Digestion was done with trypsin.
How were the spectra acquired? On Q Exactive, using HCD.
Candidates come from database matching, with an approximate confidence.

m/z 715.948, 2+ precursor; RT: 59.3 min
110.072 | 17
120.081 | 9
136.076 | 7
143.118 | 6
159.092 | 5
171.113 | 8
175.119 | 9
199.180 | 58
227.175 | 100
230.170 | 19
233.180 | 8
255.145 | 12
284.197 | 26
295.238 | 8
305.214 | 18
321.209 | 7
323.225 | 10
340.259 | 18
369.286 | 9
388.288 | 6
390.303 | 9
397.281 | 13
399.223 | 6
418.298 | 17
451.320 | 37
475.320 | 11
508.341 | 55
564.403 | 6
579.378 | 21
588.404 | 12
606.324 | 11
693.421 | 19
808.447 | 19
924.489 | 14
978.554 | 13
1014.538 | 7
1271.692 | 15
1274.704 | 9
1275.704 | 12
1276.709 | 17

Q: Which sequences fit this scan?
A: ILLLGLDNAGK[TMTpro] - 0.98

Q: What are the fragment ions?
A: [(227.175, "b2"), (199.180, "a2"), (508.341, "y2"), (451.320, "y1"), (284.197, "int. LLG"), (579.378, "y3"), (693.421, "y4"), (808.447, "y5"), (340.259, "b3"), (305.214, "whole tag"), (397.281, "int. LLLG"), (978.554, "y7"), (171.113, "int. LG"), (399.223, "int. LGLD"), (143.118, "int. LG-CO")]